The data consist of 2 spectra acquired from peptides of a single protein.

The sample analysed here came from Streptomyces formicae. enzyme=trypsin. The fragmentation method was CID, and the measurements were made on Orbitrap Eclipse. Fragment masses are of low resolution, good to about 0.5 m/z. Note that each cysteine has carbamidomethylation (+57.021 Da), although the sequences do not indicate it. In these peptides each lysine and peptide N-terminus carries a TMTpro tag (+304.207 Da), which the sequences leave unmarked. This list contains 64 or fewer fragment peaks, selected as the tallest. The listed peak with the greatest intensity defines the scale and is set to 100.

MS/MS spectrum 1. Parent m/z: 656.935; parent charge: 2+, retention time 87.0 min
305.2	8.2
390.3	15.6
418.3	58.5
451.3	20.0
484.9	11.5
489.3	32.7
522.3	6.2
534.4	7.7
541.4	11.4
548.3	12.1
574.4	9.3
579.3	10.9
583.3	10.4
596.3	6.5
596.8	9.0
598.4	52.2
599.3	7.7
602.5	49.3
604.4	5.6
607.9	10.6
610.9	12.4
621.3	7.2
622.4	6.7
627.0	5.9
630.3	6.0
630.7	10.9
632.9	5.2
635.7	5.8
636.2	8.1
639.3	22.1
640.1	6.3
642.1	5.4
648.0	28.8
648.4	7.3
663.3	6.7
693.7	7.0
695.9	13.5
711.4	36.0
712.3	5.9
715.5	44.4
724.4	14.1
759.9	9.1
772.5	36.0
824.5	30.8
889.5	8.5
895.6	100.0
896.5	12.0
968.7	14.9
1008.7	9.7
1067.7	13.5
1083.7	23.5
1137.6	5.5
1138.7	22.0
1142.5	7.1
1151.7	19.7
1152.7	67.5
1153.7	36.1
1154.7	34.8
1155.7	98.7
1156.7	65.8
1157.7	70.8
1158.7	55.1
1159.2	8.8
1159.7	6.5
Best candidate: LALLGPVVAR
How sure: 99%
Assignments:
* 390.3 = a(1)
* 418.3 = b(1)
* 489.3 = b(2)
* 541.4 = y(5)
* 574.4 = a(3)
* 598.4 = y(6)
* 599.3 = y(6) iso1
* 602.5 = b(3)
* 648.0 = precursor-H2O++
* 711.4 = y(7)
* 712.3 = y(7) iso1
* 715.5 = b(4)
* 772.5 = b(5)
* 824.5 = y(8)
* 895.6 = y(9)
* 896.5 = y(9) iso1
* 968.7 = b(7)
* 1067.7 = b(8)
* 1138.7 = b(9)

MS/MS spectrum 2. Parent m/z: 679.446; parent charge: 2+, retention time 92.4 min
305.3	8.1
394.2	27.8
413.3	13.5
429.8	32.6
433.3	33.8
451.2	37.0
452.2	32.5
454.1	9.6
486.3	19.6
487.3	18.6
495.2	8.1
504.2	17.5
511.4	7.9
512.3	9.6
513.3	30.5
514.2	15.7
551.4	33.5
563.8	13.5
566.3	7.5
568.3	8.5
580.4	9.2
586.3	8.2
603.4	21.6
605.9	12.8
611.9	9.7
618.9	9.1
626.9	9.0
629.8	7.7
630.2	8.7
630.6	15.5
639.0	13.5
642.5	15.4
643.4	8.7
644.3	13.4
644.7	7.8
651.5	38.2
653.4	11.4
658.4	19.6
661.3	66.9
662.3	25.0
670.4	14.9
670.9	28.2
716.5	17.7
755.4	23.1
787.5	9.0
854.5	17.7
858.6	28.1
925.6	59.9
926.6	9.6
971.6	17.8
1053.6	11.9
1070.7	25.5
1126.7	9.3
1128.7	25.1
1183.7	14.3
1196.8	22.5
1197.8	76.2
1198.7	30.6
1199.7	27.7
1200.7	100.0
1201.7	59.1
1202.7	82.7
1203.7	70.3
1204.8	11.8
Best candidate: QAVLAALVLR
How sure: 99%
Assignments:
* 433.3 = b(1)
* 486.3 = b(2)-H2O
* 504.2 = b(2)
* 603.4 = b(3)
* 642.5 = y(6)
* 670.4 = precursor-H2O++
* 716.5 = b(4)
* 755.4 = y(7)
* 787.5 = b(5)
* 854.5 = y(8)
* 858.6 = b(6)
* 925.6 = y(9)
* 926.6 = y(9) iso1
* 971.6 = b(7)
* 1053.6 = b(8)-NH3
* 1070.7 = b(8)
* 1183.7 = b(9)

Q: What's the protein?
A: Regulatory protein (KY5_7601, A0A291QLP7).

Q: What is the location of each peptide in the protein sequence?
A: LALLGPVVAR (43-52), QAVLAALVLR (66-75).

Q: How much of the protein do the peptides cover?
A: Covered residues: 20/1003 (2%).